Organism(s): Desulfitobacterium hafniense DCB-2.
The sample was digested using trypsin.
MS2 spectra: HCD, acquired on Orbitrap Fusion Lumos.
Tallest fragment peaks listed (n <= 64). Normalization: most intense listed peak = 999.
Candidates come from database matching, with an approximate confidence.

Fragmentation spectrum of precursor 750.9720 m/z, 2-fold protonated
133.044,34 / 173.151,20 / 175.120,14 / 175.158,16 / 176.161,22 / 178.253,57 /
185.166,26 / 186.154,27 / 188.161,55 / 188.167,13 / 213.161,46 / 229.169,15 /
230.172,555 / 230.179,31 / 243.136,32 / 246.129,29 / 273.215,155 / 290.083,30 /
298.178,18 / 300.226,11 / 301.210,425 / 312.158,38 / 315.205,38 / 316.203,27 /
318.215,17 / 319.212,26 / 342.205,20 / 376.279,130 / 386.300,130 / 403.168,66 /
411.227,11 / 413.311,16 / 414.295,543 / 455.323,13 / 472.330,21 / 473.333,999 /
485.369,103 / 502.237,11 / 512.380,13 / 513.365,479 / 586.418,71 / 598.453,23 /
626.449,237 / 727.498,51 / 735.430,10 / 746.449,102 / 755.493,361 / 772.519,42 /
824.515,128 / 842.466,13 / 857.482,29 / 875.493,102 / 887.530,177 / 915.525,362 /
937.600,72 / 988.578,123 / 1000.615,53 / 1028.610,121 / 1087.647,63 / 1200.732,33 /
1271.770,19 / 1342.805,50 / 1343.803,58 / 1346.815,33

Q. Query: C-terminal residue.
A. K = lysine.

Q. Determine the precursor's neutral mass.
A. The value is 1499.929 Da, the product of (m/z − 1.00728) and 2.

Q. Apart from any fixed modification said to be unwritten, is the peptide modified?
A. Yes; a TMT 6/10/11-plex tag on the N-terminus, carbamidomethylation on C6 and a TMT 6/10/11-plex tag on K9.

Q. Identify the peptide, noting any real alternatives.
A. [TMT6plex]-ALVLEC[Carbamidomethyl]IPK[TMT6plex] - 99%

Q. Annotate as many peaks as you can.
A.
473.333 y2
230.172 intact tag
414.295 b2
513.365 b3
301.210 b1
915.525 b6
755.493 b5
626.449 b4
887.530 a6
273.215 a1
386.300 a2
376.279 y1
988.578 y6
1028.610 b7
485.369 a3
746.449 y4
875.493 y5
586.418 y3
403.168 int. LEC[Carbamidomethyl]
1087.647 y7
1000.615 a7
727.498 a5
213.161 int. LV
133.044 Imm-C(cam)
1200.732 y8
243.136 int. LE
290.083 int. EC[Carbamidomethyl]
857.482 y5-18
185.166 int. LV-28
598.453 a4
342.205 int. VLE
455.323 y2-18
502.237 int. VLEC[Carbamidomethyl]

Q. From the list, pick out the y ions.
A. y1, y2, y3, y4, y5, y6, y7 and y8.